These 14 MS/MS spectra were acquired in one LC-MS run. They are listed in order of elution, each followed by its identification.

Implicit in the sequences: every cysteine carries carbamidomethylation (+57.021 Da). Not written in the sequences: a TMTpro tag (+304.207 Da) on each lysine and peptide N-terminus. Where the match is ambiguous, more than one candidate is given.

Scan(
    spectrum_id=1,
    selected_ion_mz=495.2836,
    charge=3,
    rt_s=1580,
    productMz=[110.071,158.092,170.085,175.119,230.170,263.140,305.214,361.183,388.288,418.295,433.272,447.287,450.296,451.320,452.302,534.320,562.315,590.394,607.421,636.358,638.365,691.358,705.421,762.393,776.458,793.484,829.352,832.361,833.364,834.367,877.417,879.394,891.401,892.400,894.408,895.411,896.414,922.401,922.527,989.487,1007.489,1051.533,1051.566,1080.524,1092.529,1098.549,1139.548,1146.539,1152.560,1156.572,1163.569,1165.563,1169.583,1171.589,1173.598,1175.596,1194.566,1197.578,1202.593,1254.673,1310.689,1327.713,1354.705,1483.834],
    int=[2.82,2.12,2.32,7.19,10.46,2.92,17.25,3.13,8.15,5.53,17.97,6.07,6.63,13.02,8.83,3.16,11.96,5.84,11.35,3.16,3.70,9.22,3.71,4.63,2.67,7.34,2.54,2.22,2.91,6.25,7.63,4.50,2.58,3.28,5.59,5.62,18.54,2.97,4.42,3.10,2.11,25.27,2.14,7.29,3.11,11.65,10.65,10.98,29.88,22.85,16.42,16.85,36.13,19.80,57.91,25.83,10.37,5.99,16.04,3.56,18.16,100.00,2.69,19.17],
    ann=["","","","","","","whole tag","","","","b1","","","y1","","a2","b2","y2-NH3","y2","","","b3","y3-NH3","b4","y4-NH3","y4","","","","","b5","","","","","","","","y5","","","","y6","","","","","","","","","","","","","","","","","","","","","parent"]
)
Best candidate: QEEADRK
Conf.: 90%
Other contenders: -

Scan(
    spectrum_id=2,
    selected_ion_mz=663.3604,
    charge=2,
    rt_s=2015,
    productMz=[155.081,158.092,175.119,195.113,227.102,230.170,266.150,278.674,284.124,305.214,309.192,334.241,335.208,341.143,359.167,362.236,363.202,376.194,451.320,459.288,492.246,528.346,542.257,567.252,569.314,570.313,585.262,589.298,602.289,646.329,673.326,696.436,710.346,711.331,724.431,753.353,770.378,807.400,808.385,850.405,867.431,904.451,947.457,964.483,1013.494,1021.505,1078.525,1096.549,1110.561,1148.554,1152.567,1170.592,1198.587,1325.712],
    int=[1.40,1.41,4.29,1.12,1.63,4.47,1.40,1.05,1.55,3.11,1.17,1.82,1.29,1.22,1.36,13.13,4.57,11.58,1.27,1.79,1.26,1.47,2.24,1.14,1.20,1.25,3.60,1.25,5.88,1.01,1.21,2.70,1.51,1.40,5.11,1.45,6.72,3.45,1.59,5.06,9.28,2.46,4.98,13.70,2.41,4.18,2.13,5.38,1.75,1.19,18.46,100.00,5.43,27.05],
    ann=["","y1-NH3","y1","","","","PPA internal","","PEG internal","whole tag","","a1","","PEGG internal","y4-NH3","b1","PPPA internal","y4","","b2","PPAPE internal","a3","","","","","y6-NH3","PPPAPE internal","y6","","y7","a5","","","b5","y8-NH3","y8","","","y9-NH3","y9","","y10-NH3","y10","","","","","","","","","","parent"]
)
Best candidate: GPPPAPEGGSR
Conf.: 99%
Other contenders: -

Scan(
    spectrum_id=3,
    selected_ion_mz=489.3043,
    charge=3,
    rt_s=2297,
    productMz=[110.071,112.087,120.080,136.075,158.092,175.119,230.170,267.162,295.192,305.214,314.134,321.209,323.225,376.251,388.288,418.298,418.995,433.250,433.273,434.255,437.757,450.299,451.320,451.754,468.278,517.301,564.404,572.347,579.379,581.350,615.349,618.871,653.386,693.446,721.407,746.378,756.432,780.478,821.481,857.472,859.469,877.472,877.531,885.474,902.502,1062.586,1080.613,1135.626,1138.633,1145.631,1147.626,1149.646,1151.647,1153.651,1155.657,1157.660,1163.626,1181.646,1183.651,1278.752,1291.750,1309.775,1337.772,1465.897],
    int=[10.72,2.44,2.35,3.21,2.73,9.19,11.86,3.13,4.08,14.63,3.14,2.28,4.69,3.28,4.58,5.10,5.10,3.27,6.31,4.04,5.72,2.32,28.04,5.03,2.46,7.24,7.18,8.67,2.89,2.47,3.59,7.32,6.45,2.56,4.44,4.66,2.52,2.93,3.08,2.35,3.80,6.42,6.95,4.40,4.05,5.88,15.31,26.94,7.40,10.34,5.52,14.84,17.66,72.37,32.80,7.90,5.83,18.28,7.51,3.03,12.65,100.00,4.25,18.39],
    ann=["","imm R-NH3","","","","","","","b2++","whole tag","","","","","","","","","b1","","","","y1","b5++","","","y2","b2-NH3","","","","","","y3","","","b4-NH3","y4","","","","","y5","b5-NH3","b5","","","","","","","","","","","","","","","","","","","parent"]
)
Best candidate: QRPSEIK
Conf.: 90%
Other contenders: -

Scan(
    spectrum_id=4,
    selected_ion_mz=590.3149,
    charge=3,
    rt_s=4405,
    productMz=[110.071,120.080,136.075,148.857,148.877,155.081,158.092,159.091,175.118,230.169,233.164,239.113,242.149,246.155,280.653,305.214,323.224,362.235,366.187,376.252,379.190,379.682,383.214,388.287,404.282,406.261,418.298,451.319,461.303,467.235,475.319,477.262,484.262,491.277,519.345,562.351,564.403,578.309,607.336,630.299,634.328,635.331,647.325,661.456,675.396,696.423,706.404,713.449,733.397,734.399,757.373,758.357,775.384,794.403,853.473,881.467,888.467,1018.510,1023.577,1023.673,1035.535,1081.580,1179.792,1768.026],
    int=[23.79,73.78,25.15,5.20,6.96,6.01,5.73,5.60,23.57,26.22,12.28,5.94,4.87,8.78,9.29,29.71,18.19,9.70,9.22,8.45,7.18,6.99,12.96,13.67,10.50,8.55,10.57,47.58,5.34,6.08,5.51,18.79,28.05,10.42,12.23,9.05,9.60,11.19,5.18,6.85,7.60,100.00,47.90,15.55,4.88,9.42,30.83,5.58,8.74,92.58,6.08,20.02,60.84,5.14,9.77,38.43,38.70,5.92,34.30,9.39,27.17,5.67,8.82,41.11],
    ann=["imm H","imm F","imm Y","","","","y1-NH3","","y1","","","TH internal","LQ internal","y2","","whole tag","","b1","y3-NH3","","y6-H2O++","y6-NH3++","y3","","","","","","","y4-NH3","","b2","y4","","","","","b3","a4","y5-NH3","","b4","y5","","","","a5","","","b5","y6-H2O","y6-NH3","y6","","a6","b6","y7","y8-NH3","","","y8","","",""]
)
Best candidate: GDTGVFLQYTHAR
Conf.: 99%
Other contenders: -

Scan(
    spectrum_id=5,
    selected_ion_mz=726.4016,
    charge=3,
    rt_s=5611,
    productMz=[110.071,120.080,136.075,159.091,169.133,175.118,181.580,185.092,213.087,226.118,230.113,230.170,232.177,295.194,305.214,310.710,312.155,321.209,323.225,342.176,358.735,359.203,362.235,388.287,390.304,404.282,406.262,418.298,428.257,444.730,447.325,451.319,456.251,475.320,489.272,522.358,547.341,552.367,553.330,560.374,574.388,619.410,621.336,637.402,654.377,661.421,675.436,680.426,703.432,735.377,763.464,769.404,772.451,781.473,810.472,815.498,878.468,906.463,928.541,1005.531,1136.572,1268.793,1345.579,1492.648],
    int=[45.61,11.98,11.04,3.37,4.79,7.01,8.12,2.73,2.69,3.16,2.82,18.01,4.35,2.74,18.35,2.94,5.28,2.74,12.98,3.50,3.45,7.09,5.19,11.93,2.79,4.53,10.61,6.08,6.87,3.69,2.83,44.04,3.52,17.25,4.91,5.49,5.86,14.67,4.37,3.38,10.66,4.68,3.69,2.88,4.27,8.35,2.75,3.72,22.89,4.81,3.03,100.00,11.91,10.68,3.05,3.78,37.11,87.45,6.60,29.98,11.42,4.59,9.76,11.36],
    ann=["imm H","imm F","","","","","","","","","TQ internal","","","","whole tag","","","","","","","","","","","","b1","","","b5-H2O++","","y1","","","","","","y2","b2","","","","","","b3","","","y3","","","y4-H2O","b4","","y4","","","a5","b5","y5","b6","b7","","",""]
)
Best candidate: TFTDHVMLFTQTK
Conf.: 99%
Other contenders: -

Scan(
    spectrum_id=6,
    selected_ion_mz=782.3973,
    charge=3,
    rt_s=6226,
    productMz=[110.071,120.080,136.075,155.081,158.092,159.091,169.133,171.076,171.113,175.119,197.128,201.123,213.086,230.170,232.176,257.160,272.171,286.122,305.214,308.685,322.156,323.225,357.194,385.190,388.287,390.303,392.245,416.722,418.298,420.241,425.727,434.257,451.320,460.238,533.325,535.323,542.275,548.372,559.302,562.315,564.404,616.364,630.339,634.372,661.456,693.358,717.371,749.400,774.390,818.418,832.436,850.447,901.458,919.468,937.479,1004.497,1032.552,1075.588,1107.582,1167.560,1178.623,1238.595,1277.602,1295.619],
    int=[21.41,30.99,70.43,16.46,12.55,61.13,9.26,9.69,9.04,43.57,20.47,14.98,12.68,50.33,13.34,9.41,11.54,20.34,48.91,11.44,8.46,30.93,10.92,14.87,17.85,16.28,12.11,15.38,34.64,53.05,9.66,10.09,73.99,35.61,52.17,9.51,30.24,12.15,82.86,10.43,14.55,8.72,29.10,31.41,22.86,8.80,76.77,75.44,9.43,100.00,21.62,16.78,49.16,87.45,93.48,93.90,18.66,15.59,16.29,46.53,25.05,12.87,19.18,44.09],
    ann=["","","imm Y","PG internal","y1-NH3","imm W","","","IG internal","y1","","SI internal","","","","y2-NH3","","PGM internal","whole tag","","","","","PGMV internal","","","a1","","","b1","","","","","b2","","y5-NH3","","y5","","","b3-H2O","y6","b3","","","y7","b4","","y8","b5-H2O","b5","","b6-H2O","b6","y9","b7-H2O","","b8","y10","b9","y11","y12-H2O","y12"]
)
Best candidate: DITDTSIGAYWTSAPGMVR
Conf.: 99%
Other contenders: -

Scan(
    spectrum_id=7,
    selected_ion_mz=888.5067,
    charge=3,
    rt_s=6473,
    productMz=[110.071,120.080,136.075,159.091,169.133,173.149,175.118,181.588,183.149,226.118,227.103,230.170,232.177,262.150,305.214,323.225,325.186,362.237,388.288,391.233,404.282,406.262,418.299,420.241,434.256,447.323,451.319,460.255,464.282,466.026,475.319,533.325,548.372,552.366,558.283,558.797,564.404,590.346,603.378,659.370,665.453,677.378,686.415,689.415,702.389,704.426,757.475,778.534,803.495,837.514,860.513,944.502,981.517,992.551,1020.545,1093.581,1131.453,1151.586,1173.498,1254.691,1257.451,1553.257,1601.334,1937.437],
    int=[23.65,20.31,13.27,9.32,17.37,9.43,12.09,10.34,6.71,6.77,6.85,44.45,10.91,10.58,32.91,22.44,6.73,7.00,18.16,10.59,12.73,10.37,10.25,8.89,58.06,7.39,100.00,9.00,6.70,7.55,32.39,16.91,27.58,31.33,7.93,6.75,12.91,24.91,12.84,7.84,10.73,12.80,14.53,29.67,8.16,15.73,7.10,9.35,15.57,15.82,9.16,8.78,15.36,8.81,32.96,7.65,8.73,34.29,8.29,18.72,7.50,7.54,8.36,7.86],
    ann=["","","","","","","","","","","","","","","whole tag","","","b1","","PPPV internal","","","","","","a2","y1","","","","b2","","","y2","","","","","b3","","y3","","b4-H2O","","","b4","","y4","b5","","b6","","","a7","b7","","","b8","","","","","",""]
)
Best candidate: GLQTVGCMPPPVSSAVILTK
Conf.: 99%
Other contenders: -
Likely also present: EVGVYEALKDDSWLK, 3+, precursor 888.84. Ions: 533.325 is b2, 564.404 is y2, 590.346 is b3, 689.415 is b4, 837.514 is y4, 981.517 is b6

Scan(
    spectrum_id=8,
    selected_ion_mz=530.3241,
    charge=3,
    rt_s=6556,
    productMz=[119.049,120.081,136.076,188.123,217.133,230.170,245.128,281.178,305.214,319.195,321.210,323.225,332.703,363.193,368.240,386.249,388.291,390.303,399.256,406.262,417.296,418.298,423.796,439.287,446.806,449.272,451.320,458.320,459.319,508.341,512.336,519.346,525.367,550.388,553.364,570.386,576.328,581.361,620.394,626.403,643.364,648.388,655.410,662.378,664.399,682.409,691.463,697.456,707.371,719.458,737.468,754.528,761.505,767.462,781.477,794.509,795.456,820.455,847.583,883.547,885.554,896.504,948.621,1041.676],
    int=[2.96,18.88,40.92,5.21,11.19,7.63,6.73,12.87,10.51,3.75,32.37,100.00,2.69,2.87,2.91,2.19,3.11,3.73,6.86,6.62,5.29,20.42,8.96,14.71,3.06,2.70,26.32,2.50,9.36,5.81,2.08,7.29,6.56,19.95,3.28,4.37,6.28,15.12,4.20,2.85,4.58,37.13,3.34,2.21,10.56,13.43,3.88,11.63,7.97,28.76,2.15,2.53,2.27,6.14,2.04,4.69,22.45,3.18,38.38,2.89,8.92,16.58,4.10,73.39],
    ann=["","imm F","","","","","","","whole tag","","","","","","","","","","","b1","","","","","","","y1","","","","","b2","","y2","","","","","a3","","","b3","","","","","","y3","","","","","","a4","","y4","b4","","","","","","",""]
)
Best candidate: TLEFPFVK
Conf.: 99%
Other contenders: -
Likely also present: AAEMLLFGK, 3+, precursor 529.99. Ions: 508.341 is y2, 576.328 is b3, 655.410 is y3, 707.371 is b4, 820.455 is b5

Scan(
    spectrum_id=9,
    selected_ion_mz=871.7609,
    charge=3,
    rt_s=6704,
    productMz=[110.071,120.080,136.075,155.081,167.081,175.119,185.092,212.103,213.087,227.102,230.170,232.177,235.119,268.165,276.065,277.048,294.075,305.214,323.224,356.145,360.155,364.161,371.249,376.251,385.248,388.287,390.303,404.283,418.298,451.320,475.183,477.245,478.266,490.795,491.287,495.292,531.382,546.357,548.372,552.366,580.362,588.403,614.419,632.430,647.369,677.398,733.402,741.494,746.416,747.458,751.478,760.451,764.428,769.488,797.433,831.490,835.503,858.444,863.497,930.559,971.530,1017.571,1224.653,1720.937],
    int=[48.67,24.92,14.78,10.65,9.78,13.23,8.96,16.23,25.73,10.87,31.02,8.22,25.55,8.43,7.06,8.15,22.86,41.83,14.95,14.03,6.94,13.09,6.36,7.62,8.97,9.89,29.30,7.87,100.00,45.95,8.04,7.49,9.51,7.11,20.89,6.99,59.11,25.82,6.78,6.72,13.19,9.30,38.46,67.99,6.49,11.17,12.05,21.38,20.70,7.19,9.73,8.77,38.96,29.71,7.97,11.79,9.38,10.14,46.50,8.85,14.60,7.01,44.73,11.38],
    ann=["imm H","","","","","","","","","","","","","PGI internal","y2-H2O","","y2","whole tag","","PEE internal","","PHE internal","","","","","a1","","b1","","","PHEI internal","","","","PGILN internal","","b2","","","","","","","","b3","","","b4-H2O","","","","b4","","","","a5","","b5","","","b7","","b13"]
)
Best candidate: LQMSVPGILNPHEIPEEMCD
Conf.: 90%
Other contenders: -

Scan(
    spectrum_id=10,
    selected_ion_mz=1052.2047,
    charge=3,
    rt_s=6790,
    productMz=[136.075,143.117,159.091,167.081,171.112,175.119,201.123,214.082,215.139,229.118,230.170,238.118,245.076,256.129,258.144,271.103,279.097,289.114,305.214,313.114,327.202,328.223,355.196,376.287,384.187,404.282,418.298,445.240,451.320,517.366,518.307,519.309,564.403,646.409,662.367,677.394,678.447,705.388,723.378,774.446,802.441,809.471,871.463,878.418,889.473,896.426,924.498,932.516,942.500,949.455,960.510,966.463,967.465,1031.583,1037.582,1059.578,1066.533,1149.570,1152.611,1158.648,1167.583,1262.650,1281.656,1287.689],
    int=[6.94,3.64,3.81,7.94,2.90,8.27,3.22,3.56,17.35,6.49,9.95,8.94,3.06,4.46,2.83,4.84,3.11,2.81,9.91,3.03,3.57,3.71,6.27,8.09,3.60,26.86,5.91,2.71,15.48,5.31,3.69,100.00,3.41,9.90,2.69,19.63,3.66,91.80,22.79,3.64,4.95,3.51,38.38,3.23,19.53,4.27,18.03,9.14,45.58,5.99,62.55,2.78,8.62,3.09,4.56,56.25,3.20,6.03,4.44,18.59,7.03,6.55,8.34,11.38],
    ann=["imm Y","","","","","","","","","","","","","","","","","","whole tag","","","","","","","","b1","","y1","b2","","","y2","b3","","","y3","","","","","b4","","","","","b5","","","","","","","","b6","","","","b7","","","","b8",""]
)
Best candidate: LVEYDIDEVVYDEDSPYQNIK
Conf.: 90%
Other contenders: -

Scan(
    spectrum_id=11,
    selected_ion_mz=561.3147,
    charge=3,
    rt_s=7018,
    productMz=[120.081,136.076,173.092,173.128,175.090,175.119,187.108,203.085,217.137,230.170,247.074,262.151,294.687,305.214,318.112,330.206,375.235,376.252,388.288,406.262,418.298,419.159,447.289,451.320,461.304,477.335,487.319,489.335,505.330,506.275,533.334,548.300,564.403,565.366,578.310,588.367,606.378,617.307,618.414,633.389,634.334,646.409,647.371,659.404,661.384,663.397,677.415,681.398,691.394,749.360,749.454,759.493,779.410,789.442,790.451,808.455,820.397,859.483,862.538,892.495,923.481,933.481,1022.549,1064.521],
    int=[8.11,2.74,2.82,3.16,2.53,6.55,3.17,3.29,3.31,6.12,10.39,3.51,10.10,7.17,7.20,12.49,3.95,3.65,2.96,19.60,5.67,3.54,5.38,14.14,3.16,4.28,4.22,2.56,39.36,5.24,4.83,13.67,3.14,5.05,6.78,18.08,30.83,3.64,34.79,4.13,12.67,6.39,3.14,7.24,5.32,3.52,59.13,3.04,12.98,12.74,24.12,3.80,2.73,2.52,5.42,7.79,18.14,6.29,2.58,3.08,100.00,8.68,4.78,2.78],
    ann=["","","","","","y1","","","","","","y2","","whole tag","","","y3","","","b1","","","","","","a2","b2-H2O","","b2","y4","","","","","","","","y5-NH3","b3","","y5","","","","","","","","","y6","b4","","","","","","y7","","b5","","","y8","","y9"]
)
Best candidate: TVLMLADQMISR
Conf.: 99%
Other contenders: -

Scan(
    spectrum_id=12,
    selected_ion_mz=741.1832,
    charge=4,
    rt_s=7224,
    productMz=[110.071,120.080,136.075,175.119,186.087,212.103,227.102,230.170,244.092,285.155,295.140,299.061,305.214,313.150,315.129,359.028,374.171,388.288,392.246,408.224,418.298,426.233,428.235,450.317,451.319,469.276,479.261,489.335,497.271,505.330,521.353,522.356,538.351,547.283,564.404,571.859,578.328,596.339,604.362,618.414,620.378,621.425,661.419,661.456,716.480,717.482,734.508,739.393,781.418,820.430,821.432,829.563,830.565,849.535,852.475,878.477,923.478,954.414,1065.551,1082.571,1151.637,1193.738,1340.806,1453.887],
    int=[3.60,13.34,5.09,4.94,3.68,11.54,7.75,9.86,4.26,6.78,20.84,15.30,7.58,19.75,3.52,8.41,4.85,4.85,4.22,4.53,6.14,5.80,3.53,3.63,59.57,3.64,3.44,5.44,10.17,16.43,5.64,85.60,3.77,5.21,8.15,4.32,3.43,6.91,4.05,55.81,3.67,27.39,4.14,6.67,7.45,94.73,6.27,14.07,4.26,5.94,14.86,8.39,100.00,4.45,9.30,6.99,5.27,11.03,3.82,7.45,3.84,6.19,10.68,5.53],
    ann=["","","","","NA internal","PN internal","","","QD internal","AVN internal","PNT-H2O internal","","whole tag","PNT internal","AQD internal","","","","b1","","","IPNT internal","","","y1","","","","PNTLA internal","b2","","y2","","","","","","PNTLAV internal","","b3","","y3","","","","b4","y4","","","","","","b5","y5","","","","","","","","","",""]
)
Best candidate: SLLVIPNTLAVNAAQDSTDLVAK
Conf.: 90%
Other contenders: -

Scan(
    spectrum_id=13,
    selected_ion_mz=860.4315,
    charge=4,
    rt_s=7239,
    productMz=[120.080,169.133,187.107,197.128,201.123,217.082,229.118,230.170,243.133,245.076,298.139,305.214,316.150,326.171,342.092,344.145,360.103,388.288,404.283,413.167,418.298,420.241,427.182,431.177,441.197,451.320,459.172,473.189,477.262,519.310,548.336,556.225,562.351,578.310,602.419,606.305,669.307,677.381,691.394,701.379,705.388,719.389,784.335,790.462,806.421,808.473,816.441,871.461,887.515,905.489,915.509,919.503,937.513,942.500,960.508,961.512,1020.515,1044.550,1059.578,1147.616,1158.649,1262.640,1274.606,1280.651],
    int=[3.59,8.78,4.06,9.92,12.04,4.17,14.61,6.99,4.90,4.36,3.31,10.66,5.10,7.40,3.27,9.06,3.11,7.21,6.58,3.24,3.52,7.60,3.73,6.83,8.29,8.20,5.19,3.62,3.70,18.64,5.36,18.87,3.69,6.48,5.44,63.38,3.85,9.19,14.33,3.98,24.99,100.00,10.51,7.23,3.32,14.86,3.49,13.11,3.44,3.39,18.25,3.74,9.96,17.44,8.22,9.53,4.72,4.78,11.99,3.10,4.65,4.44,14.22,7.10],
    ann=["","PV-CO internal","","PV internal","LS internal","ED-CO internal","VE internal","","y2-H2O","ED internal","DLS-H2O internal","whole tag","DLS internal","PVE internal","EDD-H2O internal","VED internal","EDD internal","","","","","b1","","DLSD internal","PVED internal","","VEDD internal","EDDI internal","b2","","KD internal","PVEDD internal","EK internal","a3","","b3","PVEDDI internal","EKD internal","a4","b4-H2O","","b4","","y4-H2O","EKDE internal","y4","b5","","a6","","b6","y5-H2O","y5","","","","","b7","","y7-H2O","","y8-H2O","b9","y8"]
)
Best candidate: DGELPVEDDIDLSDVELDDLEKDEL
Conf.: 90%
Other contenders: -

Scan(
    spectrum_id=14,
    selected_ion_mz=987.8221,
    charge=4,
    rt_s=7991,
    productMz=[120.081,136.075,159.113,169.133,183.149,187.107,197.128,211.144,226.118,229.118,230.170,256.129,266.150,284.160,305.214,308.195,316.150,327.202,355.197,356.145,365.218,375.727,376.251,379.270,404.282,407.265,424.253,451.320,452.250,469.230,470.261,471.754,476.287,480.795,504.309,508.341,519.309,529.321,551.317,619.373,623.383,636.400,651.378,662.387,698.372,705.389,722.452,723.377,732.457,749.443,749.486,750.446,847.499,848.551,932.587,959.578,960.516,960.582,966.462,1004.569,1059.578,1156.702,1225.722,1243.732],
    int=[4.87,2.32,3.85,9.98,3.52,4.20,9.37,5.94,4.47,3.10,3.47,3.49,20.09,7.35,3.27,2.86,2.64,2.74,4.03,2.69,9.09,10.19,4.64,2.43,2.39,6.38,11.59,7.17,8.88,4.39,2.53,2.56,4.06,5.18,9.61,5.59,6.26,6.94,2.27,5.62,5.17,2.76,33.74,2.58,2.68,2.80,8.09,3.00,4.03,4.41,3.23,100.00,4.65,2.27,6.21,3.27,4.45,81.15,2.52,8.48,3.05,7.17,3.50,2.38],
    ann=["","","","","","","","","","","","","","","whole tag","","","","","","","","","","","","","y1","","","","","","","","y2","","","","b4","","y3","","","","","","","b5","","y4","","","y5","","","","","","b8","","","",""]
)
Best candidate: GSGLLGSQPQPVIPASVIPEELISQAQVVLQGK
Conf.: 90%
Other contenders: -

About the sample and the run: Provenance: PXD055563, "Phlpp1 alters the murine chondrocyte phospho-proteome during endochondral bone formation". The sample originates from Mus musculus. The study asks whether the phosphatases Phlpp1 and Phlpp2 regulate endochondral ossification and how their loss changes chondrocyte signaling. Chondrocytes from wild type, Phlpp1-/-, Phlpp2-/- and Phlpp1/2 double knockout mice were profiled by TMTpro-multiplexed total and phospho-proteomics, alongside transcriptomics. Sample conditions: material: chondrocytes; extract: total protein (unenriched); fraction: 05. The digestion used trypsin. MS instrument: Orbitrap Fusion Lumos.